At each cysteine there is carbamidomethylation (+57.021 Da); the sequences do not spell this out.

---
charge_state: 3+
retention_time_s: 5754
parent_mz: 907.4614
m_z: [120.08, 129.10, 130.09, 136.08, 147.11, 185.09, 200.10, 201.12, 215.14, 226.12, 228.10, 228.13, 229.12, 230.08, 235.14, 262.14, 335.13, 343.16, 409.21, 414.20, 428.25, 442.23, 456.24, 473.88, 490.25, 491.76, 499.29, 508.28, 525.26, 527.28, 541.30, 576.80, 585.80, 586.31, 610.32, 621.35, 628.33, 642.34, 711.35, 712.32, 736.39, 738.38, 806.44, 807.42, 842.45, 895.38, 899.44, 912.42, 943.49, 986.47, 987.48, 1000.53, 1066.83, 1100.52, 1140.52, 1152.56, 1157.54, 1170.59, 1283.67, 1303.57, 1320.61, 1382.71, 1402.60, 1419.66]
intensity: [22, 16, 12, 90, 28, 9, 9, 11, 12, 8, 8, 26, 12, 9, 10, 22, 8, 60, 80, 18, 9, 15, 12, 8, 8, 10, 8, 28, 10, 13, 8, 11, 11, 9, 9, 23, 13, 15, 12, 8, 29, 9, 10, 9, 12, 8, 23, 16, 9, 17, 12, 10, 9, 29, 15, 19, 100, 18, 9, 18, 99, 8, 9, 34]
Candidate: LNDLATTLTGSTLVYGNSYDLVFDK
Confidence in the match: secure, 99%
PTMs: none
Calculated mass: 2719.3592 Da
Bond coverage: 20 of 24
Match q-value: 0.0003
Neutral mass: 2719.362 Da
Peak identities: {"120.08": "immonium F", "129.10": "y1-18", "130.09": "y1-17", "136.08": "immonium Y", "147.11": "y1", "201.12": "internal DL-28", "215.14": "internal TL", "228.13": "b2", "229.12": "internal DL", "230.08": "internal ND", "262.14": "y2", "335.13": "internal YGN", "343.16": "b3", "409.21": "y3", "414.20": "internal NDLA", "428.25": "a4", "456.24": "b4", "499.29": "a5", "508.28": "y4", "527.28": "b5", "610.32": "b6-18", "621.35": "y5", "628.33": "b6", "736.39": "y6", "842.45": "b8", "899.44": "y7", "943.49": "b9", "986.47": "y8", "987.48": "y18-18^2", "1000.53": "b10", "1100.52": "y9", "1140.52": "y10-17", "1157.54": "y10", "1170.59": "b12-18", "1283.67": "b13-18", "1303.57": "y11-17", "1320.61": "y11", "1419.66": "y12"}

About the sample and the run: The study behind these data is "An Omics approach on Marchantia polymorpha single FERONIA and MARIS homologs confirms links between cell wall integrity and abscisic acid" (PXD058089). Species of origin: Marchantia polymorpha. The sample: run type: fraction series; material: thallus with rhizoids; pooled conditions: Tak-1, Tak-2, Mpfer-1, Mpmri-1; extract: strong cation exchange fractionation; fraction: SCX fraction 5. The proteins were cleaved with trypsin. The instrument in this experiment was Q Exactive Plus; ions were fragmented by HCD.